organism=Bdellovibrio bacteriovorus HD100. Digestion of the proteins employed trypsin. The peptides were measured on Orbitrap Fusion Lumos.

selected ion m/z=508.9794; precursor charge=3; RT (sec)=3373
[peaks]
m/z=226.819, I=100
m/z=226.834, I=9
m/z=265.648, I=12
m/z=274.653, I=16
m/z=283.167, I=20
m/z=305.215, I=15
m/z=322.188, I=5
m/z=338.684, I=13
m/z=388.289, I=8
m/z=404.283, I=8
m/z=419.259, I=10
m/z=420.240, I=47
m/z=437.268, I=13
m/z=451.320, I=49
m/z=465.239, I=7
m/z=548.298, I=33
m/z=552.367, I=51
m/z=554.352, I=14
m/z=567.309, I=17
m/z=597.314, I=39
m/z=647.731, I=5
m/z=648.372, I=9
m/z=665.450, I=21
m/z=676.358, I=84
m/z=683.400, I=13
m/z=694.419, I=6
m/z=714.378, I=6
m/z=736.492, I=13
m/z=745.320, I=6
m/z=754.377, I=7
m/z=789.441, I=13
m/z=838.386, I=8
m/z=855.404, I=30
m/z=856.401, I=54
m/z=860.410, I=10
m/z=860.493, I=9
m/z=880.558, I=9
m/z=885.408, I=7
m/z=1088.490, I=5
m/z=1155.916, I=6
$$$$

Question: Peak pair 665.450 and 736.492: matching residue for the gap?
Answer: Taking the difference yields 71.042, in agreement with alanine (A), residue mass 71.037.

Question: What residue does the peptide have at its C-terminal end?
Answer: Lysine (K).

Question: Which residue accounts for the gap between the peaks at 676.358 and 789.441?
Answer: The interval measures 113.083 and matches leucine or isoleucine (L/I), residue mass 113.084.

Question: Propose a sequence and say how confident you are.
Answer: (+304.21)-DQQLALTK(+304.21)
Posterior probability: 0.99

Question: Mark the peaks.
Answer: 451.320 is y1; 552.367 is y2; 665.450 is y3; 736.492 is y4; 420.240 is b1; 548.298 is b2; 676.358 is b3; 789.441 is b4; 305.215 is cleaved tag

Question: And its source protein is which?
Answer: Helicase (hrpB, Q6MIP3), residues 527 to 534.